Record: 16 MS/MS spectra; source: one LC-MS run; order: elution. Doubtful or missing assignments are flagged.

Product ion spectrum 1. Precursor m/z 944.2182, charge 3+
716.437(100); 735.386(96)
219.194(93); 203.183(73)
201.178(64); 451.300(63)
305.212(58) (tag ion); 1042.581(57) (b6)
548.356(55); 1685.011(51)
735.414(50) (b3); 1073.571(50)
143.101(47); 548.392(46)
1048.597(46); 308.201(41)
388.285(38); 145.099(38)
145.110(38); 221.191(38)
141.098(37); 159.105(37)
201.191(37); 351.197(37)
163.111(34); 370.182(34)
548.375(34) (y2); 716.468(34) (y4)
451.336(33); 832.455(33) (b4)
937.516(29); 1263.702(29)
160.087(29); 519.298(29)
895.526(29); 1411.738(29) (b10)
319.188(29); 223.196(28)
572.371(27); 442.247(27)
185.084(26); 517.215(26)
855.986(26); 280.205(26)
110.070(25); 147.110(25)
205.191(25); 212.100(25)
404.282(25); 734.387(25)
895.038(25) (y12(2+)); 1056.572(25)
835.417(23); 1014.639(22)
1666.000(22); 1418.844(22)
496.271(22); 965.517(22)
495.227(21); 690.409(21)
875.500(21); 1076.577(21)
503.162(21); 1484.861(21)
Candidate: (+42.01)-MEK(+304.21)PPIPNASPSSK(+304.21)PAPK(+304.21) - 90%
Chemical formula: C106[13C]21H212N31[15N]3O35S

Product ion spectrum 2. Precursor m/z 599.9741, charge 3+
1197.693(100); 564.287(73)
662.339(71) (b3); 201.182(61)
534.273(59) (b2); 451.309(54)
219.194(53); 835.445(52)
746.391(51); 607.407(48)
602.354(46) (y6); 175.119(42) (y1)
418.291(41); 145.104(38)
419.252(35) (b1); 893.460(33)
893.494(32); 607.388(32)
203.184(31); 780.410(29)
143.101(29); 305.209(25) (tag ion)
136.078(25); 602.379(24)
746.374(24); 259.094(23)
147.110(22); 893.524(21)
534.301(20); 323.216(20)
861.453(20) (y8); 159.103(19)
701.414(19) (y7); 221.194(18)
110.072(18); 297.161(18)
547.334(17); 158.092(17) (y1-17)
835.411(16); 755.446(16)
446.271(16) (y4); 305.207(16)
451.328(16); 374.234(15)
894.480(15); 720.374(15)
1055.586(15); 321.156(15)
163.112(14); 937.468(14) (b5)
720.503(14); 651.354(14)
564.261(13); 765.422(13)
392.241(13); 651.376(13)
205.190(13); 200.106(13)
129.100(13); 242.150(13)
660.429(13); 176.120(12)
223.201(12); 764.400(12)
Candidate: (+304.21)-NDQFQC(+57.02)VGVSALR - 99%
Chemical formula: C69[13C]7H124N23[15N]O24S
Likely co-fragmented peptide: (+304.21)-SGDVTALQIGVK(+304.21)/3 at m/z 599.36, with 564.29: b3 | 607.41: y3 | 764.40: b5 | 835.45: b6

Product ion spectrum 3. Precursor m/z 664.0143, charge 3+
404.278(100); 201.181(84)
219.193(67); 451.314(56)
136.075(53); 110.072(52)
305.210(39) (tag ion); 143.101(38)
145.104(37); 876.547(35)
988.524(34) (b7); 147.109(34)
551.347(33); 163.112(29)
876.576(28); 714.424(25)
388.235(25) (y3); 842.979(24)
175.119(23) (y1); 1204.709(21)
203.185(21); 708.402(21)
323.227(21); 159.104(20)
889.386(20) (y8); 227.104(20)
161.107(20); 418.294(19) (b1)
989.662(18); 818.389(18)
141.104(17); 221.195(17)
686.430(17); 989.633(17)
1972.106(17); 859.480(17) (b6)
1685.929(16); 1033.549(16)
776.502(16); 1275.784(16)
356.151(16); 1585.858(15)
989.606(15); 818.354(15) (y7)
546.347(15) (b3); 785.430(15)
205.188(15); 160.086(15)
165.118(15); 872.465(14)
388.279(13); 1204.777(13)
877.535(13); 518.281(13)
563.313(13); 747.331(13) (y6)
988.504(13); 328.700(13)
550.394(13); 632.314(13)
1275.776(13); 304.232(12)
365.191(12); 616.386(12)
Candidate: (+304.21)-LAGSPEEIAADEDNVR - 90%
Chemical formula: C76[13C]7H136N23[15N]O32
Species: Arachis hypogaea

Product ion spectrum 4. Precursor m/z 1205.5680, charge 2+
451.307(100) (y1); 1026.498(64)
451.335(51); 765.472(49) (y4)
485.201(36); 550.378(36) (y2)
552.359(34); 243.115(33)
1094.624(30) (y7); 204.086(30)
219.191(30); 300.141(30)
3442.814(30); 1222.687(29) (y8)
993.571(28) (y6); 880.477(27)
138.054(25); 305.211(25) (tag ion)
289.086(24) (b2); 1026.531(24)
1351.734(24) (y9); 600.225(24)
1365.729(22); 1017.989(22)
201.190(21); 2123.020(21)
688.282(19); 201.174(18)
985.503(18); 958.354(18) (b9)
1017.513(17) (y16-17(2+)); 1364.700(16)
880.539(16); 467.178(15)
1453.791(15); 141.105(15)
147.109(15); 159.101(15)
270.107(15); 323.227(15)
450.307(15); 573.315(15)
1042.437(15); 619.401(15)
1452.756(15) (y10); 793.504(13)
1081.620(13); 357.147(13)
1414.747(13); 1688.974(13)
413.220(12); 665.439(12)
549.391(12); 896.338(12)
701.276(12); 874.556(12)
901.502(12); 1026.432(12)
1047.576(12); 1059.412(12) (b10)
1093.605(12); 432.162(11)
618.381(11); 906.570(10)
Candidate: (+42.01)-MDAPNGSQDTEQTLDSQVK(+304.21) - 90%
Chemical formula: C91[13C]7H160N27[15N]O40S

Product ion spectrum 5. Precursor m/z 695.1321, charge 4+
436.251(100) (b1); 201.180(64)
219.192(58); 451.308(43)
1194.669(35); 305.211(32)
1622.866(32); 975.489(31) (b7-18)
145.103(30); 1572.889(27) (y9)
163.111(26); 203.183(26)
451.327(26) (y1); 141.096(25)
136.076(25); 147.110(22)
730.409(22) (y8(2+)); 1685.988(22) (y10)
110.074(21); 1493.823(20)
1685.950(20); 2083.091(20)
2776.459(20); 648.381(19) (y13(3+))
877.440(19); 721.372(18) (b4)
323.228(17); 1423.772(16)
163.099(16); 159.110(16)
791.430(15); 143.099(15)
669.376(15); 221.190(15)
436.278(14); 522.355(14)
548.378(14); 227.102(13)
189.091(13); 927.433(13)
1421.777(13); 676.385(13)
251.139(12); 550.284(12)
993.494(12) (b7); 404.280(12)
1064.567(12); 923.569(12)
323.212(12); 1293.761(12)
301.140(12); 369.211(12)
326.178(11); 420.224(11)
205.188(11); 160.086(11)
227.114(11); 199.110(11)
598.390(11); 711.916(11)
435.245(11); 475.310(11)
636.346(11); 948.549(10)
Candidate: (+304.21)-MPTSNASVILADK(+304.21)GDSMK(+304.21) - 90%
Chemical formula: C98[13C]21H205N30[15N]3O37S2
Species: Arachis hypogaea

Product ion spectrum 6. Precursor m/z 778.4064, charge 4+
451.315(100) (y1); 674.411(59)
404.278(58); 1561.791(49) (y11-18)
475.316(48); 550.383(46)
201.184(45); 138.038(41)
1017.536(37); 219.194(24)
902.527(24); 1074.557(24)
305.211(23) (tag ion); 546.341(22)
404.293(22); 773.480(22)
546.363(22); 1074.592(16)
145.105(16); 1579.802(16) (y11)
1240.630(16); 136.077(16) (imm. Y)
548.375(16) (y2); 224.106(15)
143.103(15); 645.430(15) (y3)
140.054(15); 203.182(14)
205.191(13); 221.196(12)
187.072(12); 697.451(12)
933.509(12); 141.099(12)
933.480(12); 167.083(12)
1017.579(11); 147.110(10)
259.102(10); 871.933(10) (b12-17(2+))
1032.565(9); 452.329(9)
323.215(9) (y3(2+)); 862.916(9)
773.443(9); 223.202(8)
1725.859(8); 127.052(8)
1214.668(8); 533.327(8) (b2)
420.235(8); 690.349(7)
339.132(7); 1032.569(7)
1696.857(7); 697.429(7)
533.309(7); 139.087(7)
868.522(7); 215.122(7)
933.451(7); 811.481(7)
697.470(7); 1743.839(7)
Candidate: (+304.21)-LDYRPVHMNTLDDEVESFPPK(+304.21) - 90%
Chemical formula: C125[13C]14H216N34[15N]2O42S

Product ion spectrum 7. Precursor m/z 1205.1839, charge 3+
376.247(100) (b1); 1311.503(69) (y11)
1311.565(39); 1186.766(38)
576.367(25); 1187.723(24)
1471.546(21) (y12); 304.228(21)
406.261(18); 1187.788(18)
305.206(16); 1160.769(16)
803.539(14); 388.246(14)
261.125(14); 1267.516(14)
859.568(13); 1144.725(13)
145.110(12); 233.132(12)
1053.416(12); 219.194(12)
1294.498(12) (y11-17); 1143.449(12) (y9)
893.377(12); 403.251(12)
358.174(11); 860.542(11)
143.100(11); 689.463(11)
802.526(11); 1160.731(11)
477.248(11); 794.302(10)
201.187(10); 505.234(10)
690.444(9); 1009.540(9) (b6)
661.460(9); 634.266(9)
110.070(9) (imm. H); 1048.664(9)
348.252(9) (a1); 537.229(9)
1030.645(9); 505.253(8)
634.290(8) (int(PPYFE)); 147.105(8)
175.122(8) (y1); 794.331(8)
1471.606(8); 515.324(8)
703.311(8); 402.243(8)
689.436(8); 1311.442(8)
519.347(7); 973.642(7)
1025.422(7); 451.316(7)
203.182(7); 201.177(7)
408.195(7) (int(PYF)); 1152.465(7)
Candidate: (+304.21)-APPYFEC(+57.02)VC(+57.02)VDTFDHC(+57.02)PASC(+57.02)NSC(+57.02)VC(+57.02)TR - 60%

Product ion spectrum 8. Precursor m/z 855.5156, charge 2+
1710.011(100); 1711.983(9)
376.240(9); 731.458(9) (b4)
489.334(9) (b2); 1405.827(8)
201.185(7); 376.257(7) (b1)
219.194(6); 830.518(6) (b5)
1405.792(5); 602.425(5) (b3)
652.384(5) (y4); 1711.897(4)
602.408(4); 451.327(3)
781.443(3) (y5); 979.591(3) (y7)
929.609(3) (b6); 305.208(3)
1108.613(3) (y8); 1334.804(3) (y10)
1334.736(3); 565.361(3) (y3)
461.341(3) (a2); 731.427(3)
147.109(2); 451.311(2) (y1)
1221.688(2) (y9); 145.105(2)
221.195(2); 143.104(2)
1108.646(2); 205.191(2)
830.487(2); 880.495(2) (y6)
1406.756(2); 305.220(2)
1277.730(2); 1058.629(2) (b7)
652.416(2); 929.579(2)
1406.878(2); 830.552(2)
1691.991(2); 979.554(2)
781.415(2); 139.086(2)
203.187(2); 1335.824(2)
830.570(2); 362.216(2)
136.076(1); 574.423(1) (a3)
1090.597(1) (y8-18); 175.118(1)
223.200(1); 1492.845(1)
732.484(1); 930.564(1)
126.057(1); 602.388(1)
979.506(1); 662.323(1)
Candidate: (+304.21)-ALLEVVESGGK(+304.21) - 99%
Chemical formula: C62[13C]14H132N18[15N]2O23
Species: Arachis hypogaea

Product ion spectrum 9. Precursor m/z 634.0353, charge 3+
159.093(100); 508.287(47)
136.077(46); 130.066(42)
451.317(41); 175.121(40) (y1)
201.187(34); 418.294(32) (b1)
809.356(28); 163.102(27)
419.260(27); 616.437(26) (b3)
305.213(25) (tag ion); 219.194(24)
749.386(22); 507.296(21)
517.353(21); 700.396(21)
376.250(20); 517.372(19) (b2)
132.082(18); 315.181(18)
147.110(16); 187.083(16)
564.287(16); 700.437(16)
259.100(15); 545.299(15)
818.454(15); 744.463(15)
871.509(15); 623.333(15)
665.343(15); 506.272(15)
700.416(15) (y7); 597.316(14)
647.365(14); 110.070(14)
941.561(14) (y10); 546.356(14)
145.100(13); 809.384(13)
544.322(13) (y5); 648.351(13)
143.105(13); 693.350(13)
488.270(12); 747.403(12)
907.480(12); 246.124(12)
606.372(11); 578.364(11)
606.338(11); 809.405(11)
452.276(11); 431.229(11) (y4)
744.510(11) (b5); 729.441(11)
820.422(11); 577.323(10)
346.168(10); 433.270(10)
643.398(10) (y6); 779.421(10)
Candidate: (+304.21)-IVVAGAGSAGIGVLNAAR - 90%
Chemical formula: C76[13C]7H146N25[15N]O24

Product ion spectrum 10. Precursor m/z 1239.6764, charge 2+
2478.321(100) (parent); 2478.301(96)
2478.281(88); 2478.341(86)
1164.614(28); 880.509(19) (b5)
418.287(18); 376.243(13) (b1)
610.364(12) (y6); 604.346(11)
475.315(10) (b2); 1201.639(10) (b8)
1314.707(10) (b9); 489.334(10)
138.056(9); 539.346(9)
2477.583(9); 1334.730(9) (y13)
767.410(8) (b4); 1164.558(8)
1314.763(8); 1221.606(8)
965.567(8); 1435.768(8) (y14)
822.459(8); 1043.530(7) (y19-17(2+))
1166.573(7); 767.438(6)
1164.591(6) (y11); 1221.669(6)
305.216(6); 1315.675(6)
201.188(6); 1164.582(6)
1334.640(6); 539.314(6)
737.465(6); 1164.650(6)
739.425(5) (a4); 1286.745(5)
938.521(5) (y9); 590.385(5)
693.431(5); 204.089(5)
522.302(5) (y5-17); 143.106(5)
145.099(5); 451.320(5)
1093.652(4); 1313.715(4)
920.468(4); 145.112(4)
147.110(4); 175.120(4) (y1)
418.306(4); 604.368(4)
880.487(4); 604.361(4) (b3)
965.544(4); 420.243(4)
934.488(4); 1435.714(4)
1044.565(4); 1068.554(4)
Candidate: (+304.21)-AVEYLYTGIPEQAEAPPVAR - 99%
Chemical formula: C106[13C]7H176N27[15N]O34

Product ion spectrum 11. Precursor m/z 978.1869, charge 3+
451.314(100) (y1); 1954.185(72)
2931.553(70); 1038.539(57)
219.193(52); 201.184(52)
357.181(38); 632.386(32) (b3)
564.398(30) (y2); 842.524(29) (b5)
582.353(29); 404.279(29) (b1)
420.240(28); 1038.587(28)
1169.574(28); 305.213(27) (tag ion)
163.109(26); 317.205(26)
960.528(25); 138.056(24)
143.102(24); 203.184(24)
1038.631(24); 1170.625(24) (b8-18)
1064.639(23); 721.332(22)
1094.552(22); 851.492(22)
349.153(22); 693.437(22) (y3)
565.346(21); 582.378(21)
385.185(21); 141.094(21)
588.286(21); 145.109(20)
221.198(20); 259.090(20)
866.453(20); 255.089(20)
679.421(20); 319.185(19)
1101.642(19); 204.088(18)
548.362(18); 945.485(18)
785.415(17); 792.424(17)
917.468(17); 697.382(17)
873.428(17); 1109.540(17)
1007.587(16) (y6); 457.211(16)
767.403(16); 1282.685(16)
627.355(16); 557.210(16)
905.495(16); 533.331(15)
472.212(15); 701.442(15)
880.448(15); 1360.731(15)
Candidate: (+304.21)-VVEPIMQSYTEATDGSNIEIK(+304.21) - 90%
Chemical formula: C114[13C]14H210N30[15N]2O43S
Species: Arachis hypogaea

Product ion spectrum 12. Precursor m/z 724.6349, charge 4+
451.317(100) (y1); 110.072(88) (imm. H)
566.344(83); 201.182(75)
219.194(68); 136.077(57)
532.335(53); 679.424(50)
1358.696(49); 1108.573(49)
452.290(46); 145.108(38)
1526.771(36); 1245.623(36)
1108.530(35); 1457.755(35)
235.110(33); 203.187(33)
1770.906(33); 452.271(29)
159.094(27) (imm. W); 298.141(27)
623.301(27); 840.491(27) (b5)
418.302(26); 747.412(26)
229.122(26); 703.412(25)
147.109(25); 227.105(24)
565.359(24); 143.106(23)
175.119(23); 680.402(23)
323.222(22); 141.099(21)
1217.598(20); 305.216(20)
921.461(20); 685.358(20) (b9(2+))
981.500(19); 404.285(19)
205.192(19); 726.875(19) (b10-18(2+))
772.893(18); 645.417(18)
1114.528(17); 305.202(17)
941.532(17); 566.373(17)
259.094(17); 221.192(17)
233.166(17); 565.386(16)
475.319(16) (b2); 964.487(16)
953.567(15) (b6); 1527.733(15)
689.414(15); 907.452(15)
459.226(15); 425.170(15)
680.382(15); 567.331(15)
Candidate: (+304.21)-GLLDHLWDDTVAGPPPDNGLGK(+304.21) - 60%

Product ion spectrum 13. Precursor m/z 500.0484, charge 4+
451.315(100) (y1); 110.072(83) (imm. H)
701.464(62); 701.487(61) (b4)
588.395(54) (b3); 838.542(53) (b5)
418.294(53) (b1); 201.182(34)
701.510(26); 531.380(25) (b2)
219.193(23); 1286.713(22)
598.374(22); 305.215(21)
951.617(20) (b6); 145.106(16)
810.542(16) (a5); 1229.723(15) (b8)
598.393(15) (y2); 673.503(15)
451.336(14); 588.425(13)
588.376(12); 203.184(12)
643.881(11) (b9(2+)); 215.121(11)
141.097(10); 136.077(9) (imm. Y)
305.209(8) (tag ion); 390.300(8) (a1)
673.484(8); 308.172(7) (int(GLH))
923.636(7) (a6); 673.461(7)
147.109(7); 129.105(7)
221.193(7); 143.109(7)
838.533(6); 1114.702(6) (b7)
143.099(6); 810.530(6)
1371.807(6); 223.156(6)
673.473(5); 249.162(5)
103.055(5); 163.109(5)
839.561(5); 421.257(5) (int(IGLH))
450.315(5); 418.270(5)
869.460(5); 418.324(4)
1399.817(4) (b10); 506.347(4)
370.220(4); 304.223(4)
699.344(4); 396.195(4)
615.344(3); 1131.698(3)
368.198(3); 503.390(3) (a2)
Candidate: (+304.21)-LIGLHLYDGLFK(+304.21) - 99%
Chemical formula: C82[13C]14H153N21[15N]2O22

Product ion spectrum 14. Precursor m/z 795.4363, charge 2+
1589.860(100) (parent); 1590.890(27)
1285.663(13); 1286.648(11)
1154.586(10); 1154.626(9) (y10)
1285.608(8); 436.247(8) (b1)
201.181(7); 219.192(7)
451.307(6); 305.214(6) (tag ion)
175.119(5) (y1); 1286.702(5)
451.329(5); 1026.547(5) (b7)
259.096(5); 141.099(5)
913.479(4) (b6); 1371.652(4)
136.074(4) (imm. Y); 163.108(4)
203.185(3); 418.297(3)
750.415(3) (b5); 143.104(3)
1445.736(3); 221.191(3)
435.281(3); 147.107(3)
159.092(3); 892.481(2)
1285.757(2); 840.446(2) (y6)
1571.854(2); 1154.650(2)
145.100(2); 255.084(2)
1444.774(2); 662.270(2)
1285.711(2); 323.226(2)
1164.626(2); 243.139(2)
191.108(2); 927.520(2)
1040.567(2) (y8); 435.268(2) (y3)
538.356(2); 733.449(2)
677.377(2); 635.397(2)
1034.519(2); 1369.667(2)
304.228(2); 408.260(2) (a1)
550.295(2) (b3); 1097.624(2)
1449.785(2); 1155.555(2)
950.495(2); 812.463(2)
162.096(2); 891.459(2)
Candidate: (+304.21)-MGGLSYLEFLR - 90%
Chemical formula: C66[13C]7H116N17[15N]O19S

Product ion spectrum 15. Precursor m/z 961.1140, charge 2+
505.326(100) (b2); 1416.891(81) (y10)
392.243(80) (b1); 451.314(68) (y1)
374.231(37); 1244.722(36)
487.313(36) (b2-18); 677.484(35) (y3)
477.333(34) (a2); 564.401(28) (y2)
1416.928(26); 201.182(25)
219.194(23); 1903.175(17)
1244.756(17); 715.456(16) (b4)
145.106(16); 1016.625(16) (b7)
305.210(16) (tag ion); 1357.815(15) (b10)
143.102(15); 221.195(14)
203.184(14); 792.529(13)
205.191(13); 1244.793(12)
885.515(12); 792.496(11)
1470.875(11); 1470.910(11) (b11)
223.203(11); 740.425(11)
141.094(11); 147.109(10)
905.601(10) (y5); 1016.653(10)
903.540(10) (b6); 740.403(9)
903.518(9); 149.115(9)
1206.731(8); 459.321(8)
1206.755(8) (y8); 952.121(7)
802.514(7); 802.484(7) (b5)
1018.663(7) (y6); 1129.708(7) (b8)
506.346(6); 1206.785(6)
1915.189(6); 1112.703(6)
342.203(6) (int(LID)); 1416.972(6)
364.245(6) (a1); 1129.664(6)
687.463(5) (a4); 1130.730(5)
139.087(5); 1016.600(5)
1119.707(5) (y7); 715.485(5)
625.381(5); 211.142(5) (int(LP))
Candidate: (+304.21)-SLPLSTLIDILK(+304.21) - 99%
Chemical formula: C75[13C]14H157N19[15N]2O24
Species: Arachis hypogaea

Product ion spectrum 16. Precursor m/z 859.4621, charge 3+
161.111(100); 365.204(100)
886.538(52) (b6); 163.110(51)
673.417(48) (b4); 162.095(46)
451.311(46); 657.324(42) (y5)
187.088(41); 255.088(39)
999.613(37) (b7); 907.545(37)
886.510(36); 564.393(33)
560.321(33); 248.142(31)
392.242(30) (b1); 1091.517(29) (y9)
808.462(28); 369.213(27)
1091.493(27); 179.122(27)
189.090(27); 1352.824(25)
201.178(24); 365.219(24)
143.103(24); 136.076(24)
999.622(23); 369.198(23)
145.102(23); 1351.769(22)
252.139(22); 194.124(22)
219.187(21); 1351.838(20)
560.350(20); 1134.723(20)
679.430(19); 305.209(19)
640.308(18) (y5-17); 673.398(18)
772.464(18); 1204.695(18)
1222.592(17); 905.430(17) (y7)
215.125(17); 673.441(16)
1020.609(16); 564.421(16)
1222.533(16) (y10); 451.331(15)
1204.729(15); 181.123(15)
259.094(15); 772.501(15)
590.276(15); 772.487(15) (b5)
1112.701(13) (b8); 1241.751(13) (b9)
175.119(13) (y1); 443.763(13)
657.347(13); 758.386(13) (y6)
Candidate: (+304.21)-SPAIVNLLEIMGEFTPEQQR - 99%
Chemical formula: C107[13C]7H186N29[15N]O35S

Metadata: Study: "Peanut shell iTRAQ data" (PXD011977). Species: Arachis hypogaea. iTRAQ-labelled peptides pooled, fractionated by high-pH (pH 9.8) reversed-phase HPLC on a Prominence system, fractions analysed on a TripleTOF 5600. Conditions of this sample: run type: fraction series; material: shell; extract: high-pH reversed-phase peptide fraction; itraq channels: mixed treatment conditions. The proteins had been digested by trypsin. Spectra were acquired on TripleTOF 5600.